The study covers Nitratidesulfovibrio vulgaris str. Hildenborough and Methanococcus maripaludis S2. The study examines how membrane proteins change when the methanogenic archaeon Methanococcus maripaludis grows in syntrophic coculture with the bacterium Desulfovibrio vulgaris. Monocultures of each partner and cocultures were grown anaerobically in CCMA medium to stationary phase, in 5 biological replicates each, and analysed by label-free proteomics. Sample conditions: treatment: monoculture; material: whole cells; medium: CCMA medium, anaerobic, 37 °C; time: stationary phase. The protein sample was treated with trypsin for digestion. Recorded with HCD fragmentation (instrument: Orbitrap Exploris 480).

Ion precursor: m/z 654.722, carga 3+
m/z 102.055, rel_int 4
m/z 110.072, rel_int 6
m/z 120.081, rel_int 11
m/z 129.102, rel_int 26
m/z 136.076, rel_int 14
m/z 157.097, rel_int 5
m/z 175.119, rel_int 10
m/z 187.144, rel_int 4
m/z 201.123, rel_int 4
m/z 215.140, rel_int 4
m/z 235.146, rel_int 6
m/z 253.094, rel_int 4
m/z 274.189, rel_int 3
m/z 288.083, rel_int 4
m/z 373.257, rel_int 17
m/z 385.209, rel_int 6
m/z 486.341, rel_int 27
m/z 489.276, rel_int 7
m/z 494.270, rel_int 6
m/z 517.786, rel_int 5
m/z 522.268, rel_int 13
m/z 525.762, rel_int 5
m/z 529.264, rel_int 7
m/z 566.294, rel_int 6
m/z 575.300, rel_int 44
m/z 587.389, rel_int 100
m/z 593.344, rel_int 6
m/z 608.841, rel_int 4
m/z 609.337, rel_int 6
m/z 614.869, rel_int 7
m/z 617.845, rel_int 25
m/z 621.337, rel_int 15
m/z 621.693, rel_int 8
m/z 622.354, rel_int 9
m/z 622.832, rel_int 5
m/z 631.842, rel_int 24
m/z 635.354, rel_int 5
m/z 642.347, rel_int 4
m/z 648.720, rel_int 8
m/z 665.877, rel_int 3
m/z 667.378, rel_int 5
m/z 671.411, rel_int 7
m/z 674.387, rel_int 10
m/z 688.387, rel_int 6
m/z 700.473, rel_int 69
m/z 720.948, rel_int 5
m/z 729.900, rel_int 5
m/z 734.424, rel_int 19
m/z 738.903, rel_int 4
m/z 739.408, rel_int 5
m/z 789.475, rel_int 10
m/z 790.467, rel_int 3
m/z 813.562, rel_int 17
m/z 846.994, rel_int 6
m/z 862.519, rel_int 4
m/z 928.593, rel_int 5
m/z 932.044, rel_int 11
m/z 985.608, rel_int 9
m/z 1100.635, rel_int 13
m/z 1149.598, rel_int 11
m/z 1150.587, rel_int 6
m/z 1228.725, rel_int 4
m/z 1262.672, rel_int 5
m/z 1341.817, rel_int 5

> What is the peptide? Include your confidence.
{"VGLDHVLKDGDILTIVVR": "99%"}

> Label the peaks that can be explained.
175.119 y1 | 274.189 y2 | 373.257 y3 | 486.341 y4 | 587.389 y5 | 700.473 y6 | 813.562 y7 | 928.593 y8 | 985.608 y9 | 1100.635 y10 | 1228.725 y11 | 614.869 y11++ | 1341.817 y12 | 671.411 y12++ | 720.948 y13++ | 789.475 y14++ | 846.994 y15++ | 932.044 y17++ | 621.693 y17+++ | 157.097 b2 | 385.209 b4 | 522.268 b5 | 621.337 b6 | 734.424 b7 | 862.519 b8 | 489.276 b9++ | 517.786 b10++ | 1149.598 b11 | 575.300 b11++ | 1262.672 b12 | 631.842 b12++ | 688.387 b13++ | 738.903 b14++ | 566.294 b11-H2O++ | 622.832 b12-H2O++ | 729.900 b14-H2O++ | 129.102 a2 | 494.270 a5 | 593.344 a6 | 648.720 precursor-H2O+++ | 187.144 internal LT-CO | 215.140 internal LT | 253.094 internal DH | 288.083 internal DGD | 110.072 immonium H | 739.408 b14++ iso1